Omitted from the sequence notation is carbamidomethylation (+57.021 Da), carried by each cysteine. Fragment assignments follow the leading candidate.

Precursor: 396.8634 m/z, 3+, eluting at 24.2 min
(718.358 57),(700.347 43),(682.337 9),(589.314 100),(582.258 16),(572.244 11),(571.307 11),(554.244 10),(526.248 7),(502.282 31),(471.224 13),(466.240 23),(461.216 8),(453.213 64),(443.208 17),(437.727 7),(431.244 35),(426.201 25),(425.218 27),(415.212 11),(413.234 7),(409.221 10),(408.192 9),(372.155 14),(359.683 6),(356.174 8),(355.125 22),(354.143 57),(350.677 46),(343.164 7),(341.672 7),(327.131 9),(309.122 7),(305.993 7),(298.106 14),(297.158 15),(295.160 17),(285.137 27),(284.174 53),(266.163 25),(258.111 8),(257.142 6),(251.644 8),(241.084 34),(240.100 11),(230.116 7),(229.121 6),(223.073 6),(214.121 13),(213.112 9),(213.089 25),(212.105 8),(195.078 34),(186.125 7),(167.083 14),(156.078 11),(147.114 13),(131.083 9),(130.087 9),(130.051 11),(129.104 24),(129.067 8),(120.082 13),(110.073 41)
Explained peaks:
m/z 110.073: immonium H
m/z 120.082: immonium F
m/z 129.104: y1-H2O
m/z 130.087: y1-NH3
m/z 147.114: y1
m/z 214.121: internal GGV
m/z 229.121: internal VE
m/z 230.116: a2
m/z 240.100: b2-H2O
m/z 241.084: b2-NH3
m/z 251.644: y4++
m/z 257.142: internal FH-CO
m/z 258.111: b2
m/z 266.163: y2-H2O
m/z 284.174: y2
m/z 285.137: internal FH
m/z 295.160: y5++
m/z 298.106: b3-NH3
m/z 343.164: internal EGGV
m/z 350.677: y6-H2O++
m/z 354.143: b4-H2O
m/z 355.125: b4-NH3
m/z 356.174: internal AFH
m/z 359.683: y6++
m/z 372.155: b4
m/z 409.221: y7++
m/z 413.234: y3-H2O
m/z 431.244: y3
m/z 437.727: y8++
m/z 443.208: internal SAFH
m/z 453.213: b5-H2O
m/z 466.240: y9++
m/z 471.224: b5
m/z 502.282: y4
m/z 571.307: y5-H2O
m/z 582.258: b6-H2O
m/z 589.314: y5
m/z 700.347: y6-H2O
m/z 718.358: y6
Possible identities:
1. QEGGVESAFHK (prob. 99%)
Chemical formula: C51H77N15O18
Calculated mass: 1187.5571 Da
Error: +9.5 ppm
Bond coverage: 9 of 10
Protein's organism: Homo sapiens
Measured neutral mass: 1187.568 Da

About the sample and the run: Source species: Homo sapiens. Fragmentation method: HCD.